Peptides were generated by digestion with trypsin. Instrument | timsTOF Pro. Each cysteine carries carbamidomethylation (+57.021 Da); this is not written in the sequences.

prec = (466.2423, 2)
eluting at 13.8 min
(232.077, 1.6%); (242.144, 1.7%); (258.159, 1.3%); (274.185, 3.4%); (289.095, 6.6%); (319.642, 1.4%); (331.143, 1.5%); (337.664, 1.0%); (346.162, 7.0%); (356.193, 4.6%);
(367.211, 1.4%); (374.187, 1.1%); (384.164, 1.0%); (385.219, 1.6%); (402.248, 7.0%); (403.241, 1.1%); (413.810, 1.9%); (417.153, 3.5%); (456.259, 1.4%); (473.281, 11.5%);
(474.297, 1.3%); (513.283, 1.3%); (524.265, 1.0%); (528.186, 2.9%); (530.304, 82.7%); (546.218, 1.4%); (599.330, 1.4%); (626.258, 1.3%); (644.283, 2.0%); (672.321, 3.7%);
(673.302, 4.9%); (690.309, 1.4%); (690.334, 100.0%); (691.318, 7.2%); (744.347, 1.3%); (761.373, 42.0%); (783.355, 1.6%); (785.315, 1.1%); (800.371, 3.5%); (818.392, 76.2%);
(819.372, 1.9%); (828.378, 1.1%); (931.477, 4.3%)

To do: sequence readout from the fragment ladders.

The precursor is at m/z 466.2423, its charge is 2+, and its neutral mass is 930.470 Da.

The y series is read from the C-terminus and starts from water plus a proton (19.018):
y2 274.185: +255.167 = a mass that would fit R + V
y3 402.248: +128.063 = Q
y4 473.281: +71.033 = A
y5 530.304: +57.023 = G
y6 690.334: +160.030 = C(+57.02)
y7 761.373: +71.039 = A
y8 818.392: +57.019 = G
Between the last y ion and the whole peptide (MH+): 113.09 = L/I

From these steps alone: LGACGAQ[gap 255.167]. Each L may be isoleucine.

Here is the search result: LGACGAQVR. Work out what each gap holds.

- VR: calculated 255.170, observed 255.167
The peptide's calculated mass is 930.471 Da.

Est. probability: 99%
Annotation: int(AC) 232.08, y2 274.19, int(GAC) 289.10, int(GAQV) 356.19, b4-H2O 384.16, y3-NH3 385.22, y3 402.25, int(CGAQ) 417.15, y4-NH3 456.26, y4 473.28, y5-NH3 513.28, y5 530.30, y6-NH3 673.30, y6 690.33, y7-NH3 744.35, y7 761.37, y8 818.39, precursor 931.48